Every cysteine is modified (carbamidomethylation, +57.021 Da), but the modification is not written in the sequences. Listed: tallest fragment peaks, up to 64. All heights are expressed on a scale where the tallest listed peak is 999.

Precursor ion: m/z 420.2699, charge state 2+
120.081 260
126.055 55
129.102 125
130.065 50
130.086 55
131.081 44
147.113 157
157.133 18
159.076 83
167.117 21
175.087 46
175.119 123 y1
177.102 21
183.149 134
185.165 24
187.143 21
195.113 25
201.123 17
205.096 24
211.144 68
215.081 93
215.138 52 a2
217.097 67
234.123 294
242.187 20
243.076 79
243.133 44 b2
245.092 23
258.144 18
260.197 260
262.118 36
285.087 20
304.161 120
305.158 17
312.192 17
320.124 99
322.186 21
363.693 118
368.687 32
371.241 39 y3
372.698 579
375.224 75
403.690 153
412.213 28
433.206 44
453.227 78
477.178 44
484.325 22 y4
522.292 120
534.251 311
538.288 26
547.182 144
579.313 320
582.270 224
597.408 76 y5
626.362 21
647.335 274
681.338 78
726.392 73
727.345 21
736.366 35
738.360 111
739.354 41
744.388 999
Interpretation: IELIPVR
Probability correct: 0.80
Next best: IEIIPVR (0.10)
The I/L forms fit the peaks equally well.

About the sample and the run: Proteins were digested with trypsin. The peptide ions were fragmented by HCD; the mass spectrometer was Orbitrap Exploris 480.